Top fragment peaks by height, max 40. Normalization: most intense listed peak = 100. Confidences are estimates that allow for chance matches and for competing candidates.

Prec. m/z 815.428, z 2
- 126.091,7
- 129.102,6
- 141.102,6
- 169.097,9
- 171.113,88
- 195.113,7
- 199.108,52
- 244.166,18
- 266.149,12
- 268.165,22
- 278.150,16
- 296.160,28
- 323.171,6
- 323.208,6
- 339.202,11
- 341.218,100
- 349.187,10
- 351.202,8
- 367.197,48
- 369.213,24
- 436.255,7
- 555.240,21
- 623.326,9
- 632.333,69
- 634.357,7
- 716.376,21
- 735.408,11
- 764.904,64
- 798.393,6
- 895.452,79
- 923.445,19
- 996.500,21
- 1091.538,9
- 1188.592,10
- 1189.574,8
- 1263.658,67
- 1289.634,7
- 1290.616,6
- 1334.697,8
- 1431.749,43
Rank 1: TPPAPK[Acetyl]TPPSSGEPPK
Posterior probability: 0.90
Modifications: acetylation on K6
Formula: C73H116N18O24
Share of listed intensity explained: 94%
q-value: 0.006
Order not shown by the fragments: P5-K6, P9-E13, P15-K16
Annotated peaks: 126.091 imm(K(ac)-NH3) | 129.102 y1-H2O | 141.102 int PA-CO | 169.097 int PA | 171.113 a2 | 195.113 int PP | 199.108 b2 | 244.166 y2 | 266.149 int PPA | 268.165 a3 | 278.150 b3-H2O | 296.160 b3 | 323.208 y3-H2O | 339.202 a4 | 341.218 y3 | 349.187 b4-H2O | 351.202 int PK[Acetyl]T-H2O | 367.197 b4 | 369.213 int PK[Acetyl]T | 436.255 int PAPK[Acetyl] | 555.240 int PPSSGE | 623.326 y12-H2O²⁺ | 632.333 y12²⁺ | 634.357 b6 | 716.376 y14²⁺ | 735.408 b7 | 764.904 y15²⁺ | 798.393 y8 | 895.452 y9 | 996.500 y10 | 1263.658 y12 | 1289.634 b13 | 1334.697 y13 | 1431.749 y14

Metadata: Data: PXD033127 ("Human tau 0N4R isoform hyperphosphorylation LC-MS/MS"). Sample species: Homo sapiens. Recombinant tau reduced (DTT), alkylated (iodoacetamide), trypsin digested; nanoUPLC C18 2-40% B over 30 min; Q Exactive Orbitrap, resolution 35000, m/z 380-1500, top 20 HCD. Conditions of this sample: material: recombinant tau 0N4R protein; genotype: wild type tau; treatment: PKA then GSK-3beta phosphorylation. Proteins were digested with trypsin. MS used: Q Exactive.